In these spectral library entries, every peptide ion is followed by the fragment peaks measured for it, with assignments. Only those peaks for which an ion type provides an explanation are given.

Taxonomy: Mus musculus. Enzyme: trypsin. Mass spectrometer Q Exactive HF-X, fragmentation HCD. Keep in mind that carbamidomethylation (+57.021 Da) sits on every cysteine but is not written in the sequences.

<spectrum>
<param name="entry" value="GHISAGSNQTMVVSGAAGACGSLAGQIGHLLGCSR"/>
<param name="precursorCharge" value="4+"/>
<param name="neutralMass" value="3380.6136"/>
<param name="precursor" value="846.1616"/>
<mz_values>907.443 1050.507 1006.992 1100.047 942.968 592.282 899.449 843.417 468.216 479.202 1183.549 533.738 978.474 1084.483 1149.574 879.432 763.397 477.225 542.745 1012.540 583.774 878.935 1268.659 195.088 104.053 705.370 583.278 935.439 175.120 634.831 953.446 308.172 842.425 641.813 633.309 691.371</mz_values>
<intensity_values>100.0 99.4 79.0 48.2 47.5 43.3 36.3 35.0 28.9 28.3 28.3 27.9 27.8 26.5 26.3 23.8 23.7 22.0 19.9 18.8 18.3 18.0 17.5 17.1 16.8 16.4 14.3 13.0 13.0 12.3 12.1 11.6 11.4 11.0 10.5 9.9</intensity_values>
<ion>"y18 2+" "y22 2+" "y21 2+" "y23 2+" "y19 2+" "y5" "y8" "y16 2+" "b10-H2O 2+" "y4" "b12" "b11-H2O 2+" "y20 2+" "b11" "y24 2+" "y17 2+ M+1" "y15 2+" "b10 2+" "b11 2+" "y9" "b12-NH3 2+" "y17 2+" "y12" "b2" "immonium M" "y6" "b12-H2O 2+" "b10-H2O" "y1" "y12 2+" "b10" "b3" "y7" "b13 2+" "b13-NH3 2+" "y13 2+"</ion>
</spectrum>
Probability: 99%

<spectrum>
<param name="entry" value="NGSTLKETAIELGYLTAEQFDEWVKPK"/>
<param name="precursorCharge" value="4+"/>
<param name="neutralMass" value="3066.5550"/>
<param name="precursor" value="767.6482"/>
<mz_values>905.956 902.464 244.166 739.369 962.501 1027.019 136.076 129.102 796.414 877.441 372.259 1144.575 1015.538 795.910 102.055 688.845 215.140 1305.639 884.450 1176.591 243.135 572.796 442.726 120.081 334.174 221.091 1048.540 786.448 172.072 451.730 1084.056 508.274 435.224 193.097 901.477 1018.508 1477.729 226.156 563.789 147.114 657.410 144.077 455.226</mz_values>
<intensity_values>100.0 59.8 50.3 36.8 34.4 28.6 25.9 25.8 24.3 23.4 21.9 21.9 21.1 17.5 17.1 17.0 16.7 16.5 16.5 14.6 14.4 14.0 13.3 13.2 12.2 12.1 12.1 11.9 11.6 10.8 9.9 9.8 9.6 9.1 9.1 9.0 8.5 7.8 7.4 6.8 6.2 6.0 5.8</intensity_values>
<ion>"y15 2+" "b9" "y2" "b14 2+" "y16 2+" "y17 2+" "immonium Y" "y1-H2O" "b15 2+ M+1" "y14 2+" "y3" "b11" "b10" "b15 2+" "immonium E" "y11 2+" "int(TL)" "y10" "b9-H2O" "y9" "int(IE)" "b11 2+" "b9-H2O 2+" "immonium F" "int(LGY)" "int(GY)" "y8" "y6" "b2" "b9 2+" "b20 2+" "b10 2+" "int(GYLT)" "int(GY-CO)" "y7" "y17-NH3 2+" "b14" "y2-H2O" "b11-H2O 2+" "y1" "y5" "a2" "b5-H2O"</ion>
</spectrum>
Probability: 99%